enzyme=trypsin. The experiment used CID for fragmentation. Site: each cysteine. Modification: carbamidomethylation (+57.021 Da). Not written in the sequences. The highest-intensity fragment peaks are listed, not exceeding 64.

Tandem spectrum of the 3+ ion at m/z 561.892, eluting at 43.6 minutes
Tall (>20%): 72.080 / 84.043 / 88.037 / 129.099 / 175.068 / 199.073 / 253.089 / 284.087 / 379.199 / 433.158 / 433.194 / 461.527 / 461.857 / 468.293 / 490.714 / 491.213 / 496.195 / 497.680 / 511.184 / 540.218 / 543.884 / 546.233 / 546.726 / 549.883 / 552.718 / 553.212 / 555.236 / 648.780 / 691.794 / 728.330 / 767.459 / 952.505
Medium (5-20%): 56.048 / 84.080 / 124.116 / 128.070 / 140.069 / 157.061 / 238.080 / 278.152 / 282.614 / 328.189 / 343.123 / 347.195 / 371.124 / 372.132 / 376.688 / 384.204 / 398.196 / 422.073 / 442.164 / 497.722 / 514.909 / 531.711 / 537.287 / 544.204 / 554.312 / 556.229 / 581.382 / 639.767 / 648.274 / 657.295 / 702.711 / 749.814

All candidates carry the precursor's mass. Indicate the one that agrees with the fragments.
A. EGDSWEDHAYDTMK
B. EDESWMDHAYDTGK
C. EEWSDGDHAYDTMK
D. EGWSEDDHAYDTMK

A, i.e. EGDSWEDHAYDTMK. Matched b and y fragment ions: 9 for A, 0 for B, 6 for C and 6 for D.

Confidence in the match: almost certain
Ions assigned:
  84.080 immonium K-NH3
  278.152 y2
  284.087 b3-H2O
  371.124 b4-H2O
  379.199 y3
  433.194 y7^2
  461.527 y11^3
  461.857 y11^3 13C
  490.714 y8^2
  491.213 y8^2 13C
  511.184 int YDTM
  546.233 y9-H2O^2
  546.726 y9-NH3^2
  555.236 y9^2
  639.767 y10-NH3^2
  648.274 y10^2
  648.780 y10^2 13C
  657.295 y5
  691.794 y11^2
  728.330 y6